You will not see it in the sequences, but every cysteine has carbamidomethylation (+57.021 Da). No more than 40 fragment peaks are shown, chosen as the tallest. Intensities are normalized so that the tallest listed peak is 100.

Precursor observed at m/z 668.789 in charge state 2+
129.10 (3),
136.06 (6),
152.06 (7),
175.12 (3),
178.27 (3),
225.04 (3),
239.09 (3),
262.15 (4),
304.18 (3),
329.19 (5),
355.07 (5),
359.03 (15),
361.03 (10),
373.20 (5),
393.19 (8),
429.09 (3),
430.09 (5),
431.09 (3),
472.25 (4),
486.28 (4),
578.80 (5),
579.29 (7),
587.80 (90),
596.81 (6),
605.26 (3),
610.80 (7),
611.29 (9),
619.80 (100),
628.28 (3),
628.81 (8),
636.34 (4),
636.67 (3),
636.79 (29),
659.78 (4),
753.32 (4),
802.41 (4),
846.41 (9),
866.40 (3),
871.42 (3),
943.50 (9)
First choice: RFS[Phospho]ITGSDAM[Oxidation]R (very high, 99%)
PTMs: phosphorylation on S3 and oxidation on M10
Calculated mass: 1335.5643 Da
Share of listed intensity explained: 44%
Bond coverage: 5 of 10
Stretches of unproven order: R1-F2, T5-D8, A9-M10
Fragment matches: 175.12 [y1], 304.18 [b2], 329.19 [y3-CH4SO], 373.20 [b3-H3PO4], 393.19 [y3], 486.28 [b4-H3PO4], 619.80 [precursor-H3PO4^2+], 636.79 [precursor-CH4SO^2+], 659.78 [precursor-H2O^2+], 753.32 [y7], 802.41 [y8-CH4SO], 846.41 [b8-H3PO4], 866.40 [y8]

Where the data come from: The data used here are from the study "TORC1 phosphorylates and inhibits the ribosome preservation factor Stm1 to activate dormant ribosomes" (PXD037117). Organisms in this study: Saccharomyces cerevisiae and Homo sapiens. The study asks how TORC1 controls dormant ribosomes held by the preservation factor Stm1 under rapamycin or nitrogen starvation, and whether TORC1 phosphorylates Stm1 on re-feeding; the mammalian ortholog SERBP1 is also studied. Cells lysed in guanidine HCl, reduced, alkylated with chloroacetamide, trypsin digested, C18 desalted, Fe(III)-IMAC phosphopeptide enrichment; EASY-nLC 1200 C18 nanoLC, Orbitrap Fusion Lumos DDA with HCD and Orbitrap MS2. Sample details: extract: phosphopeptides (Fe(III)-IMAC enrichment). These spectra were measured on Orbitrap Fusion Lumos.